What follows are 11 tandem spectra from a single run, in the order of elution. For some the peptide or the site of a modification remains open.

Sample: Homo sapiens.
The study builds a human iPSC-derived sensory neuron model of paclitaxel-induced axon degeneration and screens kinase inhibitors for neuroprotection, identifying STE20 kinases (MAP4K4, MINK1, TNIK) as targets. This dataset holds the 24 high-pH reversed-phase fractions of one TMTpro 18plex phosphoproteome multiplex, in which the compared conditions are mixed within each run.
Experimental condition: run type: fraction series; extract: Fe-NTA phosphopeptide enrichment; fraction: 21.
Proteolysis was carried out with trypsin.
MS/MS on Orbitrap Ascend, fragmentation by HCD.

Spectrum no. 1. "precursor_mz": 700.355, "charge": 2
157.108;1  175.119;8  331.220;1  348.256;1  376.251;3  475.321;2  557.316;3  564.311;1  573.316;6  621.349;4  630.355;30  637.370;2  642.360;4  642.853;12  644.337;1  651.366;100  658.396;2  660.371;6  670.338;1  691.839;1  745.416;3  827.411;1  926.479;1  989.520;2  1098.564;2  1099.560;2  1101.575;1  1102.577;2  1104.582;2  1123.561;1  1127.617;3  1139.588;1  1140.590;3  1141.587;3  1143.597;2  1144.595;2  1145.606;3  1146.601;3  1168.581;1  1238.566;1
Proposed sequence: [+304.2071]-AVSGGS[+79.9663]PERR
Posterior probability: 0.50
Could also be: [+304.2071]-AVS[+79.9663]GGSPERR 0.45
The fragments leave the site open.
Peak assignments (best match): 157.108 y1-H2O; 175.119 y1; 331.220 y2; 348.256 a1; 376.251 b1; 475.321 b2; 557.316 y4; 564.311 b9-H3PO4^2+; 651.366 prec-H3PO4^2+; 691.839 prec-NH3^2+; 745.416 b6-H3PO4; 827.411 y8-H3PO4; 926.479 y9-H3PO4; 1127.617 b9-H3PO4

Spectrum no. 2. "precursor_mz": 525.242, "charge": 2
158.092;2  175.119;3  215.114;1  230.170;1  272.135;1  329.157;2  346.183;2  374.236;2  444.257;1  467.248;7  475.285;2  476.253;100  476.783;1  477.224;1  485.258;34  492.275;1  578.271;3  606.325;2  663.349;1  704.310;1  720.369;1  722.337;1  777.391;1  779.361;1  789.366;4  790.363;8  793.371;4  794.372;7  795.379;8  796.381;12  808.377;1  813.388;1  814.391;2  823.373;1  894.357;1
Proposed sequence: [+304.2071]-S[+79.9663]TMGGGR
Posterior probability: 0.98
Modifications: a TMTpro tag on the N-terminus and phosphorylation on S1
Calculated monoisotopic mass: 1048.4697 Da
Cleavages seen: 4 of 6
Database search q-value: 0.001
Peak assignments: 158.092 y1-NH3; 175.119 y1; 215.114 y2-NH3; 272.135 y3-NH3; 329.157 y4-NH3; 346.183 y4; 475.285 b2-H3PO4; 476.253 prec-H3PO4^2+; 477.224 y5; 578.271 y6; 606.325 b3-H3PO4; 663.349 b4-H3PO4; 720.369 b5-H3PO4; 777.391 b6-H3PO4

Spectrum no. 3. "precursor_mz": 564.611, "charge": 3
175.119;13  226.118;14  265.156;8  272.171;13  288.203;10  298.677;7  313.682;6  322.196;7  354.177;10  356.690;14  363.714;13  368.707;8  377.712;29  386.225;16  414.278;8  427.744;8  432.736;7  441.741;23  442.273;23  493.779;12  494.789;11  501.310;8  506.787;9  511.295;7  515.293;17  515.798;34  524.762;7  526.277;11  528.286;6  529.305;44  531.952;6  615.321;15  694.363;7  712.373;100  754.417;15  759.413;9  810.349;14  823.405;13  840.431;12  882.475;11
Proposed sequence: [+304.2071]-HSPQQPSNGS[+79.9663]LR
Posterior probability: 0.95
Could also be: [+304.2071]-HSPQQPS[+79.9663]NGSLR 0.05
The fragments leave the site open.
Modifications: a TMTpro tag on the N-terminus and phosphorylation on S10
Calculated monoisotopic mass: 1690.8113 Da
Cleavages seen: 7 of 11
Peak assignments (best match): 175.119 y1; 226.118 internal PQ; 265.156 b2^2+; 288.203 y2; 313.682 b3^2+; 354.177 internal PQQ; 356.690 y7-H3PO4^2+; 368.707 b4-H2O^2+; 377.712 b4^2+; 414.278 a1; 432.736 b5-H2O^2+; 441.741 b5^2+; 442.273 b1; 501.310 a2; 511.295 b2-H2O; 528.286 y5-H3PO4; 529.305 b2; 531.952 prec-H3PO4^3+; 615.321 y6-H3PO4; 712.373 y7-H3PO4; 754.417 b4; 810.349 y7; 840.431 y8-H3PO4; 882.475 b5

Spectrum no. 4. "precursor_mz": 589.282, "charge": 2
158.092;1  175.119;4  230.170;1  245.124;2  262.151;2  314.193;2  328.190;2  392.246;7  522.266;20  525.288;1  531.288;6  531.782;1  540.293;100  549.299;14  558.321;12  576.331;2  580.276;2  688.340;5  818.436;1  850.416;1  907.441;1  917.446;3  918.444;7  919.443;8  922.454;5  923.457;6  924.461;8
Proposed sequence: [+304.2071]-SPS[+79.9663]PYSR
Posterior probability: 0.99
Modifications: a TMTpro tag on the N-terminus and phosphorylation on S3
Calculated monoisotopic mass: 1176.5501 Da
Cleavages seen: 4 of 6
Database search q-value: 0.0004
Peak assignments: 158.092 y1-NH3; 175.119 y1; 245.124 y2-NH3; 262.151 y2; 392.246 b1; 522.266 y4; 540.293 prec-H3PO4^2+; 558.321 b3-H3PO4; 580.276 prec-H2O^2+; 688.340 y6-H3PO4; 818.436 b5-H3PO4

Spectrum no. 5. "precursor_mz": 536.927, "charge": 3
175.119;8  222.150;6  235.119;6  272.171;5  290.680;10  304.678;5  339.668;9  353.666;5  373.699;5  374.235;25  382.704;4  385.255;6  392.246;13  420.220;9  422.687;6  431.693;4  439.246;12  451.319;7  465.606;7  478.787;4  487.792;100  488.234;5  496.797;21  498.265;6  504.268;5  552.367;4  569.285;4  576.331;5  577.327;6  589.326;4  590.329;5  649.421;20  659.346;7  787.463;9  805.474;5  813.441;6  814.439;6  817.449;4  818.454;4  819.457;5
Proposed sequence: [+304.2071]-S[+79.9663]PHSS[+79.9663]PTK[+304.2071]
Posterior probability: 0.75
Could also be: [+304.2071]-S[+79.9663]PHS[+79.9663]SPTK[+304.2071] 0.25
The fragments leave the site open.
Peak assignments (best match): 304.678 b3-H3PO4^2+; 353.666 b3^2+; 431.693 b5-H3PO4^2+; 451.319 y1; 504.268 prec-H3PO4^3+; 552.367 y2; 569.285 y7^2+; 649.421 y3; 805.474 y5-H3PO4

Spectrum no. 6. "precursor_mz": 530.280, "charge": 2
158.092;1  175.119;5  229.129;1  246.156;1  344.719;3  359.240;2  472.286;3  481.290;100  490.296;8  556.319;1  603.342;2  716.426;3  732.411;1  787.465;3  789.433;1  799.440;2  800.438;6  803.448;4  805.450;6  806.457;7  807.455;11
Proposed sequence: [+304.2071]-TAGS[+79.9663]IAR
Posterior probability: 0.70
Could also be: [+304.2071]-T[+79.9663]AGSIAR 0.30
The fragments leave the site open.
Peak assignments (best match): 158.092 y1-NH3; 175.119 y1; 229.129 y2-NH3; 246.156 y2; 359.240 y3; 481.290 prec-H3PO4^2+; 556.319 y6-H3PO4; 603.342 b4-H3PO4; 716.426 b5-H3PO4; 787.465 b6-H3PO4

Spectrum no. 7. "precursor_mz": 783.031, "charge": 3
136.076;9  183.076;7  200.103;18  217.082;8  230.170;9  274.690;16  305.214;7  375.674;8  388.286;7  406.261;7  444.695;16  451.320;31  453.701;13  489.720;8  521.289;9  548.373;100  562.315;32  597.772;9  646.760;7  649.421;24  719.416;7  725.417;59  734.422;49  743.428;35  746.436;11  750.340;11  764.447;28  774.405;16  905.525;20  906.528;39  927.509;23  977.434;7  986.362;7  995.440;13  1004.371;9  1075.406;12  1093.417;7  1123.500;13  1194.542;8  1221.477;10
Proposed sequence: [+304.2071]-TDS[+79.9663]C[+57.0215]SSAQAQYDTPK[+304.2071]
Posterior probability: 0.90
Modifications: a TMTpro tag on the N-terminus, phosphorylation on S3, carbamidomethylation on C4 and a TMTpro tag on K15
Calculated monoisotopic mass: 2346.0696 Da
Cleavages seen: 9 of 14
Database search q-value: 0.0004
Peak assignments: 136.076 imm(Y); 200.103 internal AQ; 217.082 internal DT; 274.690 y2^2+; 305.214 tag ion; 406.261 b1; 451.320 y1; 521.289 b2; 548.373 y2; 649.421 y3; 746.436 y4-H2O; 750.340 b4-H3PO4; 764.447 y4; 927.509 y5; 995.440 b7-H3PO4; 1004.371 b6-H2O; 1075.406 b7-H2O; 1093.417 b7; 1123.500 b8-H3PO4; 1194.542 b9-H3PO4; 1221.477 b8

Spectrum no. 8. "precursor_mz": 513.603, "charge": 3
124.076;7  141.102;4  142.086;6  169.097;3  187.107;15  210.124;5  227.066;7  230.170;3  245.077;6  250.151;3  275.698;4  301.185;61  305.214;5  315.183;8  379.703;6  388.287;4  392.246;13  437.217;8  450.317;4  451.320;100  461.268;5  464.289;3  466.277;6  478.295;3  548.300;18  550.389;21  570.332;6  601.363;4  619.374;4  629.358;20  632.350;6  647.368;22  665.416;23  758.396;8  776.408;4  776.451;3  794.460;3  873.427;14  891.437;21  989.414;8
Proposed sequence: [+304.2071]-SS[+79.9663]SVEDVK[+304.2071]
Posterior probability: 0.65
Could also be: [+304.2071]-SSS[+79.9663]VEDVK[+304.2071] 0.35
The fragments leave the site open.
Peak assignments (best match): 169.097 internal SV-H2O; 187.107 internal SV; 227.066 internal ED-H2O; 245.077 internal ED; 275.698 y2^2+; 305.214 tag ion; 392.246 b1; 451.320 y1; 461.268 b2-H3PO4; 548.300 b3-H3PO4; 550.389 y2; 647.368 b4-H3PO4; 665.416 y3; 776.408 b5-H3PO4; 776.451 y4-H2O; 794.460 y4; 891.437 b6-H3PO4; 989.414 b6

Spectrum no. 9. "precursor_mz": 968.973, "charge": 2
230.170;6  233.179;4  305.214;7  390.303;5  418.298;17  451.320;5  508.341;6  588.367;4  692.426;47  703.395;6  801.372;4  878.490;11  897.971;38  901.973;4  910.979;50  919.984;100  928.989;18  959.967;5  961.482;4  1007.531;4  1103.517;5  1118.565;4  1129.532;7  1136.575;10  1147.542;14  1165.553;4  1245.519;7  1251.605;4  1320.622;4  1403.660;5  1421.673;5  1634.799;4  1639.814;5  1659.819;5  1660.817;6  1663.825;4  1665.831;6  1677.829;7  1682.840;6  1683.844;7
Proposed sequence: [+304.2071]-LTS[+79.9663]DEEGEPSGK[+304.2071]
Posterior probability: 0.85
Could also be: [+304.2071]-LT[+79.9663]SDEEGEPSGK[+304.2071] 0.15
The fragments leave the site open.
Modifications: a TMTpro tag on the N-terminus, phosphorylation on S3 and a TMTpro tag on K12
Calculated monoisotopic mass: 1935.9324 Da
Cleavages seen: 8 of 11
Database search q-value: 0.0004
Peak assignments (best match): 305.214 tag ion; 390.303 a1; 418.298 b1; 451.320 y1; 508.341 y2; 588.367 b3-H3PO4; 692.426 y4; 703.395 b4-H3PO4; 801.372 b4; 878.490 y6; 919.984 prec-H3PO4^2+; 959.967 prec-H2O^2+; 961.482 b6-H3PO4; 1007.531 y7; 1118.565 y8-H2O; 1136.575 y8; 1147.542 b8-H3PO4; 1245.519 b8; 1251.605 y9; 1320.622 y10-H3PO4; 1421.673 y11-H3PO4

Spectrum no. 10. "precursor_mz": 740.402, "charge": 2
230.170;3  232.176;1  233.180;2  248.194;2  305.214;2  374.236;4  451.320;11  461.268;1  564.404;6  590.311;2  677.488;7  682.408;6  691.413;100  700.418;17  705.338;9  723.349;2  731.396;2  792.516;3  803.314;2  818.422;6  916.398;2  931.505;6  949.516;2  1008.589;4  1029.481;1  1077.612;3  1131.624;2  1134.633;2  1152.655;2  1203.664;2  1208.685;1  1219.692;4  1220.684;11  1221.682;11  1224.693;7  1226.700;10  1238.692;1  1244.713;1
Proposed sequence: [+304.2071]-S[+79.9663]SEDIIK[+304.2071]
Posterior probability: 0.90
Could also be: [+304.2071]-S[+79.9663]SEDILK[+304.2071] 0.05
The sequence fits with Ile and with Leu.
Modifications: a TMTpro tag on the N-terminus, phosphorylation on S1 and a TMTpro tag on K7
Calculated monoisotopic mass: 1478.7879 Da
Cleavages seen: 5 of 6
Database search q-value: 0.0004
Peak assignments (best match): 305.214 tag ion; 451.320 y1; 461.268 b2-H3PO4; 564.404 y2; 590.311 b3-H3PO4; 677.488 y3; 691.413 prec-H3PO4^2+; 705.338 b4-H3PO4; 731.396 prec-H2O^2+; 792.516 y4; 803.314 b4; 818.422 b5-H3PO4; 916.398 b5; 931.505 b6-H3PO4; 1008.589 y6; 1029.481 b6

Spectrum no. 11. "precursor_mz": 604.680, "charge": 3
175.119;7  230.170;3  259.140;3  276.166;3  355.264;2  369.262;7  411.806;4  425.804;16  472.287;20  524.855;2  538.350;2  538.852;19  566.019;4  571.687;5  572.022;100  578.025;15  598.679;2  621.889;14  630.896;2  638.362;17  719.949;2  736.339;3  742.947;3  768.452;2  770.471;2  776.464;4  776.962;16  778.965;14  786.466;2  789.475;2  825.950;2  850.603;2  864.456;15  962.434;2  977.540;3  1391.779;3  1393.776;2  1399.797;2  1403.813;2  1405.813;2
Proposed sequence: [+304.2071]-K[+304.2071]IPEPS[+79.9663]PVTR
Posterior probability: 0.98
Modifications: a TMTpro tag on the N-terminus, a TMTpro tag on K1 and phosphorylation on S6
Calculated monoisotopic mass: 1811.0203 Da
Cleavages seen: 6 of 9
Peak assignments: 175.119 y1; 259.140 y2-NH3; 276.166 y2; 369.262 b1^2+; 425.804 b2^2+; 472.287 y4; 538.852 b4^2+; 572.022 prec-H3PO4^3+; 598.679 prec-H2O^3+; 621.889 b6-H3PO4^2+; 638.362 y6-H3PO4; 719.949 b8-H3PO4^2+; 736.339 y6; 770.471 b9-H3PO4^2+; 850.603 b2; 864.456 y8-H3PO4; 962.434 y8; 977.540 y9-H3PO4